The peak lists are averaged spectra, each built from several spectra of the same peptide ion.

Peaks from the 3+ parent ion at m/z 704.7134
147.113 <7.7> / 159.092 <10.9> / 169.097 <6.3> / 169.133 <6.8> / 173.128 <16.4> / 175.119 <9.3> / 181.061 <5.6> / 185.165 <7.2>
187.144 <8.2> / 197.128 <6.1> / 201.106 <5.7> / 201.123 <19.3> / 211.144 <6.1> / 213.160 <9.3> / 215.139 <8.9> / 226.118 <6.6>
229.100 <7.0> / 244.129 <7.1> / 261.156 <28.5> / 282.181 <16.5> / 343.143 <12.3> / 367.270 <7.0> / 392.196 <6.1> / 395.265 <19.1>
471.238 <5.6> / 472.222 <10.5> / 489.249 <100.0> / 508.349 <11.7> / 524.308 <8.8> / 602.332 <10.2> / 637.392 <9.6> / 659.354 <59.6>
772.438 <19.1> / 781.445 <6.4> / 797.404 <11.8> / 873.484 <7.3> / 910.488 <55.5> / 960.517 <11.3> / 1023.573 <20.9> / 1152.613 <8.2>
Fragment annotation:
147.113 → y1
169.097 → internal PA
187.144 → internal TI-CO
197.128 → internal TI-H2O
201.106 → internal PM-CO
211.144 → b2
215.139 → internal TI
229.100 → internal PM
244.129 → y2-NH3
261.156 → y2
282.181 → b3
343.143 → internal PMN
367.270 → a4
392.196 → y3
395.265 → b4
471.238 → y4-H2O
472.222 → y4-NH3
489.249 → y4
508.349 → b5
524.308 → internal PALIE
602.332 → y5
637.392 → b6
659.354 → y6
772.438 → y7
781.445 → b8
873.484 → y8
910.488 → b9
960.517 → y9
1023.573 → b10
1152.613 → b11
Call: IPALIESGELESTIGLPMNK - 0.99
Calculated mass: 2111.1184 Da
Intensity explained: 83%
Species: Escherichia coli
Residues the ladder does not order: I1-P2, S7-G8

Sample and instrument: Species: Escherichia coli. MS/MS fragmentation: HCD.